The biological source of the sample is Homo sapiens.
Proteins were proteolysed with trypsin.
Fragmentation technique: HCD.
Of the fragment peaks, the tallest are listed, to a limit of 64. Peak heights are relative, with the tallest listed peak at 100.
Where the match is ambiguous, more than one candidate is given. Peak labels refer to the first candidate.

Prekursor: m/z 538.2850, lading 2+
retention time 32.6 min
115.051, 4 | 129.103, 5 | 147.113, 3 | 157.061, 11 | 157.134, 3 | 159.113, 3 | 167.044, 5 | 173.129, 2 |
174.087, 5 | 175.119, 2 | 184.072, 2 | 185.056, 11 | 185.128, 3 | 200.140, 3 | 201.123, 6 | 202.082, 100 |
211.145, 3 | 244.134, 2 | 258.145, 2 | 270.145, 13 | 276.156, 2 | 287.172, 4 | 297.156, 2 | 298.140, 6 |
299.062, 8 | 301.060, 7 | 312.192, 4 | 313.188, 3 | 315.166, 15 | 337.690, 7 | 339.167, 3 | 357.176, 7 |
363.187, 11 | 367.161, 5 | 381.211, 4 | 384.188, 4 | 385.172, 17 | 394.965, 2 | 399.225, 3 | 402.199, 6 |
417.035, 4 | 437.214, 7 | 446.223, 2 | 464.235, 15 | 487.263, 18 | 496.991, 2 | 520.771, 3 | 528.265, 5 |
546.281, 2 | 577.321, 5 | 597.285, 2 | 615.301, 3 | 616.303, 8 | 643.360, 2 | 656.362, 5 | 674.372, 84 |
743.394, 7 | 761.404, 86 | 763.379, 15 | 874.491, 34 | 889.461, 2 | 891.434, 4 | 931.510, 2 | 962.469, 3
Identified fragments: 147.113 y1 +K, 276.156 y2 +E, 363.187 y3 +S, 464.235 y4 +T, 577.321 y5 +L, 674.372 y6 +P, 337.690 y6^2, 761.404 y7 +S, 874.491 y8 +I, 202.082 b2 +SN, 315.166 b3 +I, 402.199 b4 +S, 129.103 y1-H2O, 258.145 y2-H2O, 446.223 y4-H2O, 656.362 y6-H2O, 743.394 y7-H2O, 184.072 b2-H2O, 185.056 b2-NH3, 297.156 b3-H2O, 298.140 b3-NH3, 384.188 b4-H2O, 385.172 b4-NH3, 174.087 a2, 287.172 a3, 173.129 internal-IS-CO, 201.123 internal-IS, 211.145 internal-PL, 312.192 internal-PLT, 399.225 internal-SPLT, 528.265 internal-PLTSE
Putative peptide: SNISPLTSEK (high)
Chemical formula: C45H78N12O18
Monoisotopic mass: 1074.5557 Da
Error: -0.2 ppm
Share of listed intensity explained: 74%
Bond coverage: 8 of 9
Measured neutral mass: 1074.555 Da